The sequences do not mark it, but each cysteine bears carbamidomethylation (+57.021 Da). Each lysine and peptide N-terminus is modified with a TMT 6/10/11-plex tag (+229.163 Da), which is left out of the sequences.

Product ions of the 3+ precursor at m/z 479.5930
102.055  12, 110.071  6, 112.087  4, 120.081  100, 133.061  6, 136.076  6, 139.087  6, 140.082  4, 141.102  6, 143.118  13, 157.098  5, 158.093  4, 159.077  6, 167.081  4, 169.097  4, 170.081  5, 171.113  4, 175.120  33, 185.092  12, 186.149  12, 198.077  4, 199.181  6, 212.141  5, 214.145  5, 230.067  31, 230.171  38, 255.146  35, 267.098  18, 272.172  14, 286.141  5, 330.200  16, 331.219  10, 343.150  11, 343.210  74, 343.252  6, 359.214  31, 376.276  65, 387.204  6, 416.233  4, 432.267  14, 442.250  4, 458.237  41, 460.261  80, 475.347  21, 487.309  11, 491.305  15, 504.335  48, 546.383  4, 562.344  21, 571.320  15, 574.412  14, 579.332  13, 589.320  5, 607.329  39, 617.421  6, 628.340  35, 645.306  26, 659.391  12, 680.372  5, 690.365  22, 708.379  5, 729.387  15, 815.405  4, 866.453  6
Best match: ETFTTGLDAPR (99%)
Modifications: only the fixed ones | Theoretical neutral mass: 1435.7510 Da | Error: +4.3 ppm | Source protein: Tenascin (TNC, P24821) | Protein positions: 887-897 | Species: Homo sapiens
Annotated peaks:
- 102.055: Imm-E
- 112.087: Imm-R-NH3
- 120.081: Imm-F
- 141.102: int. AP-CO
- 143.118: int. GL-CO
- 158.093: y1-NH3
- 159.077: int. TG
- 169.097: int. AP
- 171.113: int. GL
- 175.120: y1
- 230.171: whole tag
- 255.146: y2-NH3
- 272.172: y2
- 286.141: int. GLD
- 331.219: a1
- 343.210: y3
- 359.214: b1
- 432.267: a2
- 442.250: b2-H2O
- 458.237: y4
- 460.261: b2
- 571.320: y5
- 579.332: a3
- 589.320: b3-H2O
- 607.329: b3
- 628.340: y6
- 690.365: b4-H2O
- 708.379: b4
- 729.387: y7
- 866.453: b6

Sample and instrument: Biological source: Homo sapiens. Conditions of this sample: run type: fraction series; material: synovial tissue; mixed groups: rheumatoid arthritis pools and osteoarthritis pools; extract: high pH reversed-phase peptide fraction. Proteins were subjected to digestion with trypsin. MS/MS on Q Exactive, fragmentation by HCD.